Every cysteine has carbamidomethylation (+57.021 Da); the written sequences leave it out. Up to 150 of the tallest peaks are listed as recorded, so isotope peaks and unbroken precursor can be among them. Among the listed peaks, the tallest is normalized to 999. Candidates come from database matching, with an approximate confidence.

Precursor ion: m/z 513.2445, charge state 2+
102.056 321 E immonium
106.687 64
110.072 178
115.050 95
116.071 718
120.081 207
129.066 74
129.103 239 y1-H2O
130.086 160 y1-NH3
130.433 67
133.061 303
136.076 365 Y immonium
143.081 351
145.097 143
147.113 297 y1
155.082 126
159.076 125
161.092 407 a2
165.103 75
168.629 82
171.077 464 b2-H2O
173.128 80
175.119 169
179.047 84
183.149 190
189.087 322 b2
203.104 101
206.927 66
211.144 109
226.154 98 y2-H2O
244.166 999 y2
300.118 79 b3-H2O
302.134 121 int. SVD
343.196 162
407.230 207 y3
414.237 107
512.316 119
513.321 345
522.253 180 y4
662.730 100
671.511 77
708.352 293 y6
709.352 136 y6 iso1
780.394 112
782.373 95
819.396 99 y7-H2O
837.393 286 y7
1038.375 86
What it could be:
1. STESVDYPK	99%
Molecular formula: C44H68N10O18
Theoretical neutral mass: 1024.4713 Da
Bond coverage: 6 of 8
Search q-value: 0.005
Neutral mass: 1024.474 Da
Order not fixed by the main ion series: S1-T2, S4-V5

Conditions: The enzyme used for digestion was trypsin. Spectra from Q Exactive HF, fragmentation method HCD.